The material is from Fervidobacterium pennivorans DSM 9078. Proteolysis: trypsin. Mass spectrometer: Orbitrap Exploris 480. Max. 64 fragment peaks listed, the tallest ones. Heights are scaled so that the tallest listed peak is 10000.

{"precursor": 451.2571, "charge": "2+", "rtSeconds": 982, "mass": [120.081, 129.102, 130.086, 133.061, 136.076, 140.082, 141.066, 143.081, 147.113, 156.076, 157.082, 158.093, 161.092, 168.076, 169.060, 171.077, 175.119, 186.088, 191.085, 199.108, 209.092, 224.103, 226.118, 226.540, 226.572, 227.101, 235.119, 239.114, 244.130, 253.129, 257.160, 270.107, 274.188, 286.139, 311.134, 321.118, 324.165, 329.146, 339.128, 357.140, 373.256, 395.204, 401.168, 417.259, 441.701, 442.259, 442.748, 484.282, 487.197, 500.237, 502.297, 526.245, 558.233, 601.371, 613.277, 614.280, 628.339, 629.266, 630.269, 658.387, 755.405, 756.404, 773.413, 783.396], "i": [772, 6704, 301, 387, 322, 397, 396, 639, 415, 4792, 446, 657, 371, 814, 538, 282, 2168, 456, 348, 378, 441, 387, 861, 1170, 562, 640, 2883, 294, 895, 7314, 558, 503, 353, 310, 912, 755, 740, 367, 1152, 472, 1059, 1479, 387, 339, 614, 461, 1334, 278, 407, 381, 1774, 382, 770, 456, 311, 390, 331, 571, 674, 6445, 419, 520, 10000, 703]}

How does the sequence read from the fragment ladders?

Charge 2+ and m/z 451.2571 put the neutral mass of the precursor at 900.500 Da.

From a start of water plus a proton (19.018), the y ions read from the C-terminal end:
y1 175.119: +156.101 = R
y2 274.188: +99.069 = V
y3 373.256: +99.068 = V
y4 502.297: +129.041 = E
y5 601.371: +99.074 = V
y6 658.387: +57.016 = G
y7 773.413: +115.026 = D
MH+ minus the last y ion: 128.09 = K

b-ion ladder, read starting at the N-terminus, from a single proton (1.007):
b2 244.130: +243.123 = a gap consistent with D + K, or R + S
b(n) 628.339: +384.209 = an unresolved gap
Going from the last b ion to the whole peptide (MH+ minus water): 255.16 = a gap consistent with R + V

KDGVEVVR, calculated mass 900.503 Da, is the peptide that was matched.

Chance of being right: 99%
Peak annotations: y7 = 773.413; y6 = 658.387; y1 = 175.119; y4 = 502.297; parent-NH3 2+ = 442.748; y3 = 373.256; b2 = 244.130; b2-H2O = 226.118; y1-NH3 = 158.093; b2-NH3 = 227.101; y2-NH3 = 257.160; parent-H2O 2+ = 442.259; y5 = 601.371; y7-H2O = 755.405; int. DGVE = 401.168; y2 = 274.188; b6 = 628.339; int. GVE = 286.139; y4-H2O = 484.282